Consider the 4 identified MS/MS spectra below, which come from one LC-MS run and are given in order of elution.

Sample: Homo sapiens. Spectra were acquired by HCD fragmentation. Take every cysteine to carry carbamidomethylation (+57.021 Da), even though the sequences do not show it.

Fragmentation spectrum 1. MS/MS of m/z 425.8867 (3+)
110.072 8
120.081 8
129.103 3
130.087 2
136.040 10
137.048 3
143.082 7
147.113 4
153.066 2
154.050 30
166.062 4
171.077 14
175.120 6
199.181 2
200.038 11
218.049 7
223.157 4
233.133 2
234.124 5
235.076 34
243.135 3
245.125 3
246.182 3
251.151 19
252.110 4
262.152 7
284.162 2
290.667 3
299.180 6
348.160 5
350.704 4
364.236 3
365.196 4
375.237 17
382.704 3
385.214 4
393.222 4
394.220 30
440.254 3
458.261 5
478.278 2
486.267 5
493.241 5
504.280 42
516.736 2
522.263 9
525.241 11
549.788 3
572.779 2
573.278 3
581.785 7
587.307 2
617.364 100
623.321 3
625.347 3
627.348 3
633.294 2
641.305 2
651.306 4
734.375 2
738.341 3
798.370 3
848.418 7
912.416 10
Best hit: ILHNFEEM(ox)VK [very strong]
Monoisotopic mass: 1274.6329 Da
Labelled peaks: imm(H) (110.072) | imm(F) (120.081) | y1-18 (129.103) | y1-17 (130.087) | y1 (147.113) | a2 (199.181) | y2 (246.182) | b3 (364.236) | y3 (393.222) | y4-64 (458.261) | b4 (478.278) | y8-64^2 (493.241) | y4 (522.263) | y8^2 (525.241) | y9-64^2 (549.788) | y9-18^2 (572.779) | y9-18^2 iso1 (573.278) | y9^2 (581.785) | y5-64 (587.307) | b5 (625.347) | y5-18 (633.294) | y5 (651.306) | y6-64 (734.375) | y6 (798.370) | y7-64 (848.418) | y7 (912.416)

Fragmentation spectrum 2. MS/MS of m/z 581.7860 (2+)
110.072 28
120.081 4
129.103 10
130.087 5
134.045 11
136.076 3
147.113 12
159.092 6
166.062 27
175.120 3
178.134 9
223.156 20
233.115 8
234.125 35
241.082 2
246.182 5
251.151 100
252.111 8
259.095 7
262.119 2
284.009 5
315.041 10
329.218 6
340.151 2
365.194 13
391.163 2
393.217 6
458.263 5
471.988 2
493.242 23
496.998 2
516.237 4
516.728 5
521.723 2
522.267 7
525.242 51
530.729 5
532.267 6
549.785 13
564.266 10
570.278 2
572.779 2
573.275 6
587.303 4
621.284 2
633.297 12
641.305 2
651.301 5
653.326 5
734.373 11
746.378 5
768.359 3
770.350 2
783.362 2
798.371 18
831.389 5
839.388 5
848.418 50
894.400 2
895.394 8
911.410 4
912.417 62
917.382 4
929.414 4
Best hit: LHNFEEM(ox)VK [very strong]
Monoisotopic mass: 1161.5488 Da
Labelled peaks: imm(H) (110.072) | imm(F) (120.081) | y1-18 (129.103) | y1-17 (130.087) | y1 (147.113) | a2 (223.156) | int(NF-28) (234.125) | int(EE-18) (241.082) | y2 (246.182) | b2 (251.151) | int(HN) (252.111) | int(EE) (259.095) | int(NF) (262.119) | y3-64 (329.218) | b3 (365.194) | int(NFE) (391.163) | y3 (393.217) | y4-64 (458.263) | y8-64^2 (493.242) | y8-18^2 (516.237) | y8-17^2 (516.728) | y8^2 (525.242) | precursor-64^2 (549.785) | precursor-18^2 (572.779) | precursor-17^2 (573.275) | y5-64 (587.303) | y5-18 (633.297) | b5 (641.305) | y5 (651.301) | y6-64 (734.373) | b6 (770.350) | y6 (798.371) | y7-64 (848.418) | y7-18 (894.400) | y7-17 (895.394) | y7 (912.417) | b7 (917.382)

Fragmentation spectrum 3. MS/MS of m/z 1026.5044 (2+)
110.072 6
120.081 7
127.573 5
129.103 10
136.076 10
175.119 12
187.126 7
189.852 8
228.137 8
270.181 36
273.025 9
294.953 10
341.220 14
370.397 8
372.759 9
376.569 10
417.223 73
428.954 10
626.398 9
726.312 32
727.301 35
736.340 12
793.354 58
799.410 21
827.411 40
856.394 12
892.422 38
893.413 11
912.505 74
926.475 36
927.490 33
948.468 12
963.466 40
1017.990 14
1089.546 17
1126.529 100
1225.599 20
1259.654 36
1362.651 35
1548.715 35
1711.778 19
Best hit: GVIAYGEHVYAVGGFDGANR [very strong]
Monoisotopic mass: 2050.9861 Da
Labelled peaks: imm(H) (110.072) | imm(F) (120.081) | a2 (129.103) | imm(Y) (136.076) | y1 (175.119) | int(AVG) (228.137) | b3 (270.181) | b4 (341.220) | y4 (417.223) | y7 (736.340) | y8 (793.354) | a8 (799.410) | b8 (827.411) | y16^2 (856.394) | y9 (892.422) | b9 (926.475) | y18^2 (948.468) | y10 (963.466) | precursor-17^2 (1017.990) | b10 (1089.546) | y11 (1126.529) | y12 (1225.599) | b12 (1259.654) | y13 (1362.651) | y15 (1548.715) | y16 (1711.778)

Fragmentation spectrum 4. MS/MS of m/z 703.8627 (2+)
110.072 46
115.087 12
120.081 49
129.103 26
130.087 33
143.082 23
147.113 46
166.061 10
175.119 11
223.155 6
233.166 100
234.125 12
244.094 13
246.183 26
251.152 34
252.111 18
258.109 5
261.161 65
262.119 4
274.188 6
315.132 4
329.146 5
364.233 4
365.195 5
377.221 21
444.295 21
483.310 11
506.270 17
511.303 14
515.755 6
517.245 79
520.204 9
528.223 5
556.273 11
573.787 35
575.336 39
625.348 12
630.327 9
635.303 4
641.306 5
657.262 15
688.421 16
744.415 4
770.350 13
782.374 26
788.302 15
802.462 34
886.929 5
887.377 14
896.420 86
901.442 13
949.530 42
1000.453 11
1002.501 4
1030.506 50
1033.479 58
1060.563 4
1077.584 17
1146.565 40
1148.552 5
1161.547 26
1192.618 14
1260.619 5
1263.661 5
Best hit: FILHNFEEMVK [very strong]
Monoisotopic mass: 1405.7064 Da
Labelled peaks: imm(H) (110.072) | imm(F) (120.081) | y1-18 (129.103) | y1-17 (130.087) | y1 (147.113) | int(LH-28) (223.155) | a2 (233.166) | int(NF-28) (234.125) | y2 (246.183) | int(LH) (251.152) | int(HN) (252.111) | b2 (261.161) | int(NF) (262.119) | int(ILH) (364.233) | int(LHN) (365.195) | y3 (377.221) | a4 (483.310) | y4 (506.270) | b4 (511.303) | b8^2 (515.755) | y8^2 (517.245) | int(NFEE) (520.204) | int(HNFE) (528.223) | y9^2 (573.787) | b5 (625.348) | y10^2 (630.327) | y5 (635.303) | y6 (782.374) | y7 (896.420) | a8 (1002.501) | b8 (1030.506) | y8 (1033.479) | y9 (1146.565) | b9 (1161.547) | b10 (1260.619)